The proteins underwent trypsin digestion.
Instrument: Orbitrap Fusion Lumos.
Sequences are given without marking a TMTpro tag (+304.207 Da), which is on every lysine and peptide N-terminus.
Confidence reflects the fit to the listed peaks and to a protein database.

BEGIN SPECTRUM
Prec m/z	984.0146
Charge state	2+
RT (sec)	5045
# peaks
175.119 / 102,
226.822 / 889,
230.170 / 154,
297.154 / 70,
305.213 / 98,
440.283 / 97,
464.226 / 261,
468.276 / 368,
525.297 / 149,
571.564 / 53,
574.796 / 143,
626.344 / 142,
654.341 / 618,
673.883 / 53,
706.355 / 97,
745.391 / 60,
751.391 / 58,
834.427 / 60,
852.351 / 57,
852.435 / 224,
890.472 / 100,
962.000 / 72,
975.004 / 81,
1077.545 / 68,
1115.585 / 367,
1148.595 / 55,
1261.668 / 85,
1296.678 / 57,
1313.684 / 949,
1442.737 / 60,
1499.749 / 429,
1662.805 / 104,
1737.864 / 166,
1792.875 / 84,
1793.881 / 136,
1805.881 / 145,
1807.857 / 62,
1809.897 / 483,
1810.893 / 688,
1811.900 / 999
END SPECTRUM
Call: YGEPTPQALLESAMR (firm)
Mass error: -0.4 ppm | Bond coverage: 10 of 14 | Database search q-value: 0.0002 | Observed mass: 1966.015 Da | Residues the ladder does not order: P6-Q7, L10-E11, S12-M14
Peak assignments: y1 at 175.119, int. PQA at 297.154, intact tag at 305.213, a1 at 440.283, y4 at 464.226, b1 at 468.276, b2 at 525.297, a3 at 626.344, b3 at 654.341, y6 at 706.355, b4 at 751.391, b5-H2O at 834.427, b5 at 852.435, y8 at 890.472, p-H2O(2+) at 975.004, b7 at 1077.545, y10 at 1115.585, b8 at 1148.595, b9 at 1261.668, y12 at 1313.684, y13 at 1442.737, y14 at 1499.749